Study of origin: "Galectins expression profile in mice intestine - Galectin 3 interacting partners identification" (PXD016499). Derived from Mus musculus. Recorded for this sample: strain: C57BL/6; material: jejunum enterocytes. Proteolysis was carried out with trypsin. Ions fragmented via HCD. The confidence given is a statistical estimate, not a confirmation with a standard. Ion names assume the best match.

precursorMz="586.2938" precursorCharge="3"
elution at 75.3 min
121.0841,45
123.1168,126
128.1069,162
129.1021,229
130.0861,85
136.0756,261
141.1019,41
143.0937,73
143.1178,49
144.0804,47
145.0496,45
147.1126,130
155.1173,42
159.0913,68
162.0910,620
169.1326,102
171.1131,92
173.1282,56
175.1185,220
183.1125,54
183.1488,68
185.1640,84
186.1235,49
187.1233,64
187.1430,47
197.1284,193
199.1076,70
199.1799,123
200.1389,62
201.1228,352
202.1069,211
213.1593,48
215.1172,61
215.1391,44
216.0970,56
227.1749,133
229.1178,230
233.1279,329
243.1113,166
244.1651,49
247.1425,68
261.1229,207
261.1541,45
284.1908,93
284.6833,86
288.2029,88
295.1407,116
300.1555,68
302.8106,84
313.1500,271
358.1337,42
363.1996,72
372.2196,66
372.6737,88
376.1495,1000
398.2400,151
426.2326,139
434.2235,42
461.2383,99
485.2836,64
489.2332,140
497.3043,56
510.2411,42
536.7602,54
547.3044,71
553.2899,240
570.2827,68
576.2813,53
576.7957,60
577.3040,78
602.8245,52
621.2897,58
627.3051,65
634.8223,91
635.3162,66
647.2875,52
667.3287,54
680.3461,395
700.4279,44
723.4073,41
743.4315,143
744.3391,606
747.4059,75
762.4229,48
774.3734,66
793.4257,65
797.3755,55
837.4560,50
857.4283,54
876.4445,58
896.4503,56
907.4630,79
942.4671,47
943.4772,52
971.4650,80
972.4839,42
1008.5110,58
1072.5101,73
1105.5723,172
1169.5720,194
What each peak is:
162.0910	a_1
175.1185	y_1
233.1279	a_2
243.1113	b_2-H2O
261.1229	b_2
295.1407	int(PTN-H2O)
300.1555	int(ADI)
313.1500	int(PTN)
358.1337	b_3-H2O
363.1996	y_3
372.6737	y_6++
376.1495	b_3
426.2326	int(PTNL)
461.2383	a_4
489.2332	b_4
510.2411	y_4
536.7602	y_9++
570.2827	b_5-H2O
576.2813	y_10-H2O++
602.8245	y_11-CH4SO++
634.8223	y_11++
647.2875	y_5
680.3461	y_6-CH4SO
744.3391	y_6
793.4257	y_7-CH4SO
857.4283	y_7
971.4650	y_8
1072.5101	y_9
1105.5723	y_10-CH4SO
1169.5720	y_10
Possible identities: {"(+42.01)-FADIVPTNLPHM(+15.99)TSR": "80%"}
Measured neutral mass: 1755.860 Da